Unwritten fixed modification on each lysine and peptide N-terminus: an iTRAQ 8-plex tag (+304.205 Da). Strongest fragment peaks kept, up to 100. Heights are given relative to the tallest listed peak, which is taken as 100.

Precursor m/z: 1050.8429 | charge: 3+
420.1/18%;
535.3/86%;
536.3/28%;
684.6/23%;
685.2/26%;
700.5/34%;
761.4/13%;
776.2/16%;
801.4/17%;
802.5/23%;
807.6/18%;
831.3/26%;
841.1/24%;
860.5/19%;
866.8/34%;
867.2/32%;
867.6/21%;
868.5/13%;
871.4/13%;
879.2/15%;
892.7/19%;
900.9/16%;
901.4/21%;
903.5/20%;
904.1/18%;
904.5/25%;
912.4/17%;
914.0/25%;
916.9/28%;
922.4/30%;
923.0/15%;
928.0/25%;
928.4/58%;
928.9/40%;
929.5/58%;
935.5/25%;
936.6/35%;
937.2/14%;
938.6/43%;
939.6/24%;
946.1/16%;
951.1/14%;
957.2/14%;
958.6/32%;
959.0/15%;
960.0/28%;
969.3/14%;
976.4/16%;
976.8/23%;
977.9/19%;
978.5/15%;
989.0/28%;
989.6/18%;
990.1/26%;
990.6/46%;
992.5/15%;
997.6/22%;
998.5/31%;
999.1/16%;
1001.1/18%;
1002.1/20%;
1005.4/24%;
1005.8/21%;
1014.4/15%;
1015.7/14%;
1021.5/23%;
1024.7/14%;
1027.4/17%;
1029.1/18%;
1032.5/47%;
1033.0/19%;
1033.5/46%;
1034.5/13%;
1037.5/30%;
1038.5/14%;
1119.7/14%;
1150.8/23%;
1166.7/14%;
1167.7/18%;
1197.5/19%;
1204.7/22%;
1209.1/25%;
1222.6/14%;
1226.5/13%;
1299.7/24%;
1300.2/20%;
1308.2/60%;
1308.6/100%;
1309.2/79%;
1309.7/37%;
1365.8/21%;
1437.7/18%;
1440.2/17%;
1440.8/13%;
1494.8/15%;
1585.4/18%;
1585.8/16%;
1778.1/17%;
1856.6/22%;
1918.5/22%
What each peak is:
420.1 → b1
535.3 → b2
536.3 → b2 isotope
700.5 → y6
761.4 → b4
801.4 → y7
860.5 → b5
871.4 → y15²⁺
938.6 → y8
939.6 → y8 isotope
992.5 → b14²⁺
1037.5 → y9
1038.5 → y9 isotope
1166.7 → y10
1204.7 → b8-H2O
1222.6 → b8
1308.2 → y22²⁺
1365.8 → y23²⁺
Best match: DDPEVQFSWFVDDVEVHTAQTQPR with an M+1 precursor
Match probability: 85%
Modifications: only the fixed ones; Chemical formula: C133[13C]7H205N36[15N]O46; Calculated mass: 3148.5045 Da; Matched intensity: 20%; Cleavages seen: 11 of 23; Measured neutral mass: 3149.507 Da (M+1 peak)

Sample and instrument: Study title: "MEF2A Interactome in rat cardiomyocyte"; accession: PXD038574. Species: Rattus norvegicus. The sample: strain: Sprague Dawley; material: primary neonatal cardiomyocytes; treatment: anti-Flag immunoprecipitation; medium: DMEM/F12 with 10% fetal bovine serum; mixed conditions: 3 Flag-MEF2A transfected and 3 non-transfected control IPs. The protease used was trypsin. The instrument in this experiment was Orbitrap Fusion; ions were fragmented by CID. Fragments were measured at unit resolution, so match them within 0.5 m/z.